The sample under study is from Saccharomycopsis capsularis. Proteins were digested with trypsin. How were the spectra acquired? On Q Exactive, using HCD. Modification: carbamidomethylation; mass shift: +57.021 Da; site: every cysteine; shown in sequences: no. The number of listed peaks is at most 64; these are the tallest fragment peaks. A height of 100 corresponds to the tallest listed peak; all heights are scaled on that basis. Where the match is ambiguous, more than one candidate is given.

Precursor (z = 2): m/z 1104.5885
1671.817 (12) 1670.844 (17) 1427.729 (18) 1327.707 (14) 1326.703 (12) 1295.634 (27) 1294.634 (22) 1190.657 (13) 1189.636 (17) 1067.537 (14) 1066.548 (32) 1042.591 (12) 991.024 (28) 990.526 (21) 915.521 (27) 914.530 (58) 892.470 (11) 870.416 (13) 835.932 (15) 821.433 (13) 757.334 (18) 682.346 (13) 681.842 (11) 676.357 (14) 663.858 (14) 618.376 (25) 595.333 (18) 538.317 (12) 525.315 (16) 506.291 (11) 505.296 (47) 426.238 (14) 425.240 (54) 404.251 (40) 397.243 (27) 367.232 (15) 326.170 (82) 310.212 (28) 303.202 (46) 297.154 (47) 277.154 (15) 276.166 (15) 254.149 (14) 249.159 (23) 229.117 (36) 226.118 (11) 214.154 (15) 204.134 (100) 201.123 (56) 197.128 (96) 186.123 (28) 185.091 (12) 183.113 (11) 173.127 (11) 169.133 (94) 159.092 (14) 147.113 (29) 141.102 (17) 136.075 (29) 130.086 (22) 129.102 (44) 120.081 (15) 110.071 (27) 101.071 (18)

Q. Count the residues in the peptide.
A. The peptide has 20 residues.

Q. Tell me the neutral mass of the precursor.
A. In daltons, 2207.162, from (m/z − 1.00728) × 2.

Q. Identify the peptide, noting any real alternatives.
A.
1) DLPVLGWTHFQPAQLTTVGK [high]

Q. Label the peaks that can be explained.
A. y(1) = 147.113 | y(2) = 204.134 | y(3) = 303.202 | y(4) = 404.251 | y(5) = 505.296 | y(6) = 618.376 | y(9) = 914.530 | y(10) = 1042.591 | y(11) = 1189.636 | y(11)++ = 595.333 | y(12) = 1326.703 | y(12)++ = 663.858 | y(15) = 1670.844 | y(15)++ = 835.932 | y(16)++ = 892.470 | y(18)++ = 990.526 | b(2) = 229.117 | b(3) = 326.170 | b(4) = 425.240 | b(5) = 538.317 | b(11) = 1294.634 | y(1)-H2O = 129.102 | y(1)-NH3 = 130.086 | y(2)-H2O = 186.123 | a(2) = 201.123 | a(4) = 397.243 | internal PV-CO = 169.133 | internal PV = 197.128 | internal QP = 226.118 | internal QPA = 297.154 | internal LPV = 310.212 | internal PVLG = 367.232 | imm(Q) = 101.071 | imm(H) = 110.071 | imm(F) = 120.081 | imm(W) = 159.092 | y(18)++ isotope = 991.024 | b(11) isotope = 1295.634 | y(12) isotope = 1327.707

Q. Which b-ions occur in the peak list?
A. b2, b3, b4, b5 and b11.

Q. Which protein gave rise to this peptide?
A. Adenylosuccinate lyase (DASC09_011580, A0AAV5QGE6, Saccharomycopsis crataegensis), residues 148 to 167.

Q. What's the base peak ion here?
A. m/z 204.134 is identified as y(2), representing the last 2 residues (GK), charge 1+.

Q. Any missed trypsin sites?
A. No missed cleavages.